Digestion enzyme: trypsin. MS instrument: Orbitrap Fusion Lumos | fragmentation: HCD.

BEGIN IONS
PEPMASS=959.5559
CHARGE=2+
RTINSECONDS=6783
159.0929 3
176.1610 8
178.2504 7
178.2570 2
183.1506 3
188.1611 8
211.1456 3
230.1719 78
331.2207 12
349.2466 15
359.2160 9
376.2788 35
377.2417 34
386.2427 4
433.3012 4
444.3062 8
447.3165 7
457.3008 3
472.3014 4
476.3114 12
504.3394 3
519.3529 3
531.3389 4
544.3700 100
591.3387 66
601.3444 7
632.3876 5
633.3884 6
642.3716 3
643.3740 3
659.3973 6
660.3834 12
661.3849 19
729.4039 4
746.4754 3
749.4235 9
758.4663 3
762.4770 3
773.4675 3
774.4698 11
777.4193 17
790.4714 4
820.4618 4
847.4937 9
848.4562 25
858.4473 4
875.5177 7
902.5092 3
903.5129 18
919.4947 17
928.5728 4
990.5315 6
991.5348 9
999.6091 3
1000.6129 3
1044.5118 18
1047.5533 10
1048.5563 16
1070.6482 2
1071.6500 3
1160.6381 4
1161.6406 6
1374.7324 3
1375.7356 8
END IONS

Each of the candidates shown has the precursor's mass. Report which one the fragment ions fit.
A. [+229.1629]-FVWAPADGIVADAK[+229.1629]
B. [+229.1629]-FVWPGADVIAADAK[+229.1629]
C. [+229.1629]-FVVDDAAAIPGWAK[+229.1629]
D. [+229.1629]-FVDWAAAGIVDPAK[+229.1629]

D, namely [+229.1629]-FVDWAAAGIVDPAK[+229.1629].

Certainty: 99%
Labelled peaks: 376.2788 y(1)+ | 447.3165 y(2)+ | 544.3700 y(3)+ | 659.3973 y(4)+ | 758.4663 y(5)+ | 928.5728 y(7)+ | 999.6091 y(8)+ | 1070.6482 y(9)+ | 377.2417 b(1)+ | 476.3114 b(2)+ | 591.3387 b(3)+ | 777.4193 b(4)+ | 848.4562 b(5)+ | 919.4947 b(6)+ | 990.5315 b(7)+ | 1047.5533 b(8)+ | 1160.6381 b(9)+ | 1374.7324 b(11)+ | 642.3716 y(4)-NH3+ | 349.2466 a(1)+ | 749.4235 a(4)+ | 820.4618 a(5)+ | 159.0929 immonium W | 230.1719 intact tag | 1000.6129 y(8)+ isotope | 1071.6500 y(9)+ isotope